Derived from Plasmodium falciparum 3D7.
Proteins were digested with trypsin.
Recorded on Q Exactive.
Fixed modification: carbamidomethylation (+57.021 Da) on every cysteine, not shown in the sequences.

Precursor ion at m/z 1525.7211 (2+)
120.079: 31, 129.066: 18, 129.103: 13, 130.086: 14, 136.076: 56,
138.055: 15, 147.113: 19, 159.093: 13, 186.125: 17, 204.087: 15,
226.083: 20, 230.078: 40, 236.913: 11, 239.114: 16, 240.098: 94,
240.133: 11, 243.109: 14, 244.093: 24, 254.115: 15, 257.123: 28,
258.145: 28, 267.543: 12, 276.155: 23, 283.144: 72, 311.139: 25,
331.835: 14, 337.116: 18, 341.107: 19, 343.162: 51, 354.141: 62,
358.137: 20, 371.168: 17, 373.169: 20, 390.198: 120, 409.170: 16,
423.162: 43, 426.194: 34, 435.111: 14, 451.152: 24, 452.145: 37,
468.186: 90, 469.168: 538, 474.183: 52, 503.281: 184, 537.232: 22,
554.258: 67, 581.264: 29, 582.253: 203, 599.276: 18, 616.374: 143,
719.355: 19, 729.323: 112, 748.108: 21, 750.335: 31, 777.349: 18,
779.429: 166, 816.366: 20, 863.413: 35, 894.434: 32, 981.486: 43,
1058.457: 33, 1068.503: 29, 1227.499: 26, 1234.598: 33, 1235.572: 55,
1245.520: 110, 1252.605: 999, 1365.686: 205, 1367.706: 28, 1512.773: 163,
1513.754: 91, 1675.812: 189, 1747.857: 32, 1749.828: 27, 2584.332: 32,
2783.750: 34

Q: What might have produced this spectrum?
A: QQNDLFSENWLYFLPSSSDYLLNEK
ID confidence: 0.99

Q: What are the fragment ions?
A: 120.079 = immonium F | 129.103 = y1-H2O | 130.086 = y1-NH3 | 136.076 = immonium Y | 147.113 = y1 | 159.093 = immonium W | 226.083 = int(EN-H2O) | 230.078 = int(ND) | 239.114 = b2-H2O | 240.098 = b2-NH3 | 243.109 = int(QN) | 244.093 = int(EN) | 257.123 = b2 | 258.145 = y2-H2O | 276.155 = y2 | 283.144 = int(YF-CO) | 311.139 = int(YF) | 343.162 = int(NDL) | 354.141 = b3-NH3 | 358.137 = int(QND) | 371.168 = b3 | 373.169 = y3-NH3 | 390.198 = y3 | 468.186 = b4-H2O | 469.168 = b4-NH3 | 474.183 = int(PSSSD) | 503.281 = y4 | 581.264 = b5-H2O | 582.253 = b5-NH3 | 599.276 = b5 | 729.323 = b6-NH3 | 779.429 = y6 | 981.486 = y8 | 1058.457 = b9-H2O | 1234.598 = y11-H2O | 1235.572 = y11-NH3 | 1245.520 = b10-NH3 | 1252.605 = y11 | 1365.686 = y12 | 1675.812 = y14

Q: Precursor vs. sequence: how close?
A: The theoretical value, m/z 1525.7245, yields a relative error of -2.3 ppm.

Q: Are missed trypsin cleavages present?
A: Missed cleavages: none.

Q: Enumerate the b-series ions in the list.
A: b2, b3 and b5.

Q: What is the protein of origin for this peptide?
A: Apical merozoite protein (PF3D7_0419700, Q8I1P1), residues 229 to 253.